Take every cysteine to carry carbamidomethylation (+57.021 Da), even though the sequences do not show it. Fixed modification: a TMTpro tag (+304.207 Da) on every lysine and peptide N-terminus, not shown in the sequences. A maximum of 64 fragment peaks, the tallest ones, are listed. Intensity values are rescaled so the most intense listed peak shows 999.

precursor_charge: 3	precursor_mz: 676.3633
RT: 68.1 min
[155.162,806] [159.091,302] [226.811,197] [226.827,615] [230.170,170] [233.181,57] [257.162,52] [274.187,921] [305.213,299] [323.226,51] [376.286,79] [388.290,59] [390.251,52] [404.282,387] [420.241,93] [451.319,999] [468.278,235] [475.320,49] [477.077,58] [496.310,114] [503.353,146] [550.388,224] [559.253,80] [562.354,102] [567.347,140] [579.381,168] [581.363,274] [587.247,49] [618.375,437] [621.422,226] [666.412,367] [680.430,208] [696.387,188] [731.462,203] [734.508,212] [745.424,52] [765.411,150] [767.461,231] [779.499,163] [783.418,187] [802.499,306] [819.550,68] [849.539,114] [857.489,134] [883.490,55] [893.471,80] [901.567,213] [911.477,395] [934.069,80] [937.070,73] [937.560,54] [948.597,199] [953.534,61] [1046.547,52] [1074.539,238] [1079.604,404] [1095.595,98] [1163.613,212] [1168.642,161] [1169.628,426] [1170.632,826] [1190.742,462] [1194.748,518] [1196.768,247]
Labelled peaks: 451.32 = y1 +K | 579.38 = y2 +Q | 666.41 = y3 +S | 767.46 = y4 +T | 953.53 = y5 +W | 468.28 = b1 +Y | 581.36 = b2 +I | 696.39 = b3 +N[Deamidated] | 783.42 = b4 +S | 911.48 = b5 +Q | 1074.54 = b6 +Y | 562.35 = y2-NH3 | 765.41 = b4-H2O | 893.47 = b5-H2O | 1046.55 = a6 | 159.09 = imm(W) | 305.21 = whole tag
Leading candidate: YIN[Deamidated]SQYWTSQK
Reliability: 99%
Runners-up: none found
Calculated monoisotopic mass: 2026.0657 Da
Share of listed intensity explained: 29%
Protein match: L,D-TPase catalytic domain-containing protein (Bd3176, Q6MII1)
Residues: 240-250
Residues the ladder does not order: none

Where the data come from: Proteins were digested with trypsin. The mass spectrometer used for acquisition was Orbitrap Fusion Lumos.